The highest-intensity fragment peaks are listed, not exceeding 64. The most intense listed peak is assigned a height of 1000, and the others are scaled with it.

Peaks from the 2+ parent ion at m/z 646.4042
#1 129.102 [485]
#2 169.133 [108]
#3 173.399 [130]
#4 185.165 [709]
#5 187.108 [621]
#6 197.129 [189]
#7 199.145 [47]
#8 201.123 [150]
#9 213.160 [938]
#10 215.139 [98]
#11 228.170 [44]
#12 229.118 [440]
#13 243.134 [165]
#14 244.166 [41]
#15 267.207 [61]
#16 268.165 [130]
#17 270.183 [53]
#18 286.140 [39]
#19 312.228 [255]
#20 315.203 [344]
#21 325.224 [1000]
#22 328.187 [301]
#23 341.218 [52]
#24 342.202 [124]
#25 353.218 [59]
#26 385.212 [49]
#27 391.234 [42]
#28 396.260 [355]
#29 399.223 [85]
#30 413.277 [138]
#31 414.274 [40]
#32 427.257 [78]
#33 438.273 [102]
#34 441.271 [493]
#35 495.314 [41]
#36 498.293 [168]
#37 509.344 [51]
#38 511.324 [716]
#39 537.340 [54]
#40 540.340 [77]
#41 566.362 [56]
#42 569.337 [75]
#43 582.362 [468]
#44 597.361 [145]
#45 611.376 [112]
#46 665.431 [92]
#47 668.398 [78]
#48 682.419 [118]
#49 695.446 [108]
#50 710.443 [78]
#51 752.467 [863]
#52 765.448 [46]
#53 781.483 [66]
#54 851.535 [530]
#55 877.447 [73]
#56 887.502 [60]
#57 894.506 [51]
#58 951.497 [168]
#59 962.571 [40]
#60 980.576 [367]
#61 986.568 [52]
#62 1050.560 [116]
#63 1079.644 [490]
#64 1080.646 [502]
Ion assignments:
ion	m/z
y2	187.11
y3	315.20
y4	414.27
y5	511.32
y6	582.36
y7	695.45
y8	752.47
y9	851.54
y10	980.58
y11	1079.64
b2	213.16
b3	312.23
b4	441.27
b5	540.34
b6	597.36
b7	710.44
b8	781.48
y4-H2O	396.26
y10-H2O	962.57
a2	185.17
a4	413.28
internal PV-CO	169.13
internal PV	197.13
internal VV	199.15
internal VE-CO	201.12
internal VK	228.17
internal VE	229.12
internal APV	268.17
internal VGI	270.18
internal EVG	286.14
internal PVK	325.22
internal VVE	328.19
internal VGIA	341.22
internal VEVG	385.21
internal EVGI	399.22
internal VVEV	427.26
y11 13C	1080.65
Likeliest peptide: LVVEVGIAPVKPA (prob. 0.99)
Chemical formula: C61H106N14O16
Intensity explained: 80%
Backbone bonds with an ion: 10 of 12
Source protein: Phage tail sheath protein (FEAC_28460, A0A0D8FR14)
Protein positions: 494-506
Observed mass: 1290.794 Da

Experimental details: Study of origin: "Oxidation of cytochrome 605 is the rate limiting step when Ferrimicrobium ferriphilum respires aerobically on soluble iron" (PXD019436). Species sampled: Ferrimicrobium acidiphilum DSM 19497. Recorded for this sample: run type: fraction series; strain: DSM 19497; material: cells; fraction: basic reverse phase fraction 11. The protease here was trypsin. The spectra come from Orbitrap Fusion, and fragmentation was by HCD.